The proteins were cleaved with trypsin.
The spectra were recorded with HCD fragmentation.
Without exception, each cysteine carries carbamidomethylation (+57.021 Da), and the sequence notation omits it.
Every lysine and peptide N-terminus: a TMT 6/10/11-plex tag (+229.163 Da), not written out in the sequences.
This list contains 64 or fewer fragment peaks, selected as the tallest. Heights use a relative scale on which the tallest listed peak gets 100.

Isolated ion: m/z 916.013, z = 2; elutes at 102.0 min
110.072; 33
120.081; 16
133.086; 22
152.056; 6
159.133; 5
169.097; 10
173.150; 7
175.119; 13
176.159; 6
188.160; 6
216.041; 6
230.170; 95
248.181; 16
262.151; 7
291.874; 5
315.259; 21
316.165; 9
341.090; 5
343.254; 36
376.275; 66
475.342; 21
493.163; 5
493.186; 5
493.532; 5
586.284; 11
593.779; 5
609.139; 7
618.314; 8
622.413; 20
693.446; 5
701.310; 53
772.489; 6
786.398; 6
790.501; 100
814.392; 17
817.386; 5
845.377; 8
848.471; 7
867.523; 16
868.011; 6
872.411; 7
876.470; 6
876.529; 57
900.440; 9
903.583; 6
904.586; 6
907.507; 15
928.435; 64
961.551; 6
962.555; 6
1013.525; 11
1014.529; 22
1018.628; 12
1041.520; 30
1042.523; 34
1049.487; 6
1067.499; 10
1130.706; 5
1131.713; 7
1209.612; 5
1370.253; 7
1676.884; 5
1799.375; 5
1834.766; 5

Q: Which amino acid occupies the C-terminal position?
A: It is lysine (K).

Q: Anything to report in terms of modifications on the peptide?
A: Yes, it has phosphorylation on Y2.

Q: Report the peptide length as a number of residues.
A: 11 amino acid residues.

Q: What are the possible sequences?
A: IY(+79.97)DLNIPAFVK, probability 99%

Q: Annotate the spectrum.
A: immonium F (120.081) | internal PA (169.097) | immonium Y(ph) (216.041) | whole tag (230.170) | a1 (315.259) | internal PAF (316.165) | b1 (343.254) | y1 (376.275) | y2 (475.342) | b2 (586.284) | y3 (622.413) | y4 (693.446) | b3 (701.310) | a4 (786.398) | y5 (790.501) | b4 (814.392) | a5 (900.440) | y6 (903.583) | y6 iso1 (904.586) | precursor-NH3 2+ (907.507) | b5 (928.435) | a6 (1013.525) | b6 (1041.520) | b6 iso1 (1042.523) | y8 (1130.706) | b8 (1209.612)